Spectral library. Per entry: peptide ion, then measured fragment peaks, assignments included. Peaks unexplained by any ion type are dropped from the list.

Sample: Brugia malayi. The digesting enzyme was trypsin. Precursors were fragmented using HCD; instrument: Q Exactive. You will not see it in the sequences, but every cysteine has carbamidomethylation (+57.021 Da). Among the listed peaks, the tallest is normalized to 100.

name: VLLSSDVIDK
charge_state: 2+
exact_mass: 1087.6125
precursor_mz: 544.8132
Mz: [129.102, 130.086, 147.112, 185.164, 213.159, 244.128, 262.139, 272.087, 290.097, 302.134, 328.185, 375.222, 389.165, 403.181, 474.291, 676.349, 763.380, 876.465, 989.548]
ab: [19, 13, 17, 100, 54, 13, 22, 13, 22, 7, 17, 15, 14, 9, 6, 9, 31, 60, 6]
ion: ["y(1)-18", "y(1)-17", "y(1)", "a(2)", "b(2)", "y(2)-18", "y(2)", "int(SSD-18)", "int(SSD)", "int(SDV)", "int(DVI)", "y(3)", "int(SSDV)", "int(LSSD)", "y(4)", "y(6)", "y(7)", "y(8)", "y(9)"]
Probability: 0.99

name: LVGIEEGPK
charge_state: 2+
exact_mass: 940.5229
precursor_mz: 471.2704
Mz: [102.055, 127.087, 129.102, 130.086, 143.118, 147.113, 155.082, 157.097, 171.113, 185.165, 187.071, 213.160, 226.155, 227.139, 231.097, 241.082, 244.166, 259.093, 270.181, 283.176, 298.103, 300.155, 301.187, 316.114, 412.219, 414.727, 430.229, 541.261, 559.272, 672.355, 729.377, 828.445]
ab: [4, 11, 13, 7, 17, 11, 9, 2, 8, 76, 2, 17, 9, 1, 1, 4, 21, 2, 3, 3, 2, 1, 32, 2, 8, 1, 12, 4, 11, 4, 100, 12]
ion: ["Imm-E", "int(GP-28)", "y(1)-18", "y(1)-17", "int(GI-28)", "y(1)", "int(GP)", "int(VG)", "int(GI)", "a(2)", "int(EG)", "b(2)", "y(2)-18", "y(2)-17", "int(EE-28)", "int(EE-18)", "y(2)", "int(EE)", "b(3)", "y(3)-18", "int(EEG-18)", "int(GIE)", "y(3)", "int(EEG)", "y(4)-18", "y(8)^2+", "y(4)", "y(5)-18", "y(5)", "y(6)", "y(7)", "y(8)"]
Probability: 0.99

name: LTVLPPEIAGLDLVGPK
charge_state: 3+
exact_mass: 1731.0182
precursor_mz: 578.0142
Mz: [102.055, 129.102, 130.086, 147.112, 187.144, 197.128, 215.138, 226.154, 242.148, 244.165, 286.139, 296.196, 301.186, 314.206, 324.154, 340.186, 357.176, 400.254, 437.238, 513.337, 524.342, 628.365, 653.371, 750.435, 798.468, 869.507]
ab: [38, 57, 28, 32, 43, 61, 45, 23, 15, 56, 40, 83, 100, 18, 82, 18, 18, 23, 37, 21, 16, 35, 43, 43, 99, 70]
ion: ["Imm-E", "y(1)-18", "y(1)-17", "y(1)", "a(2)", "b(2)-18", "b(2)", "y(2)-18", "int(IAG)", "y(2)", "int(GLD)", "b(3)-18", "y(3)", "b(3)", "int(PPE)", "int(PEI)", "int(AGLD)", "y(4)", "int(LPPE)", "y(5)", "b(5)", "y(6)", "y(13)^2+", "b(7)", "y(8)", "y(9)"]
Probability: 0.99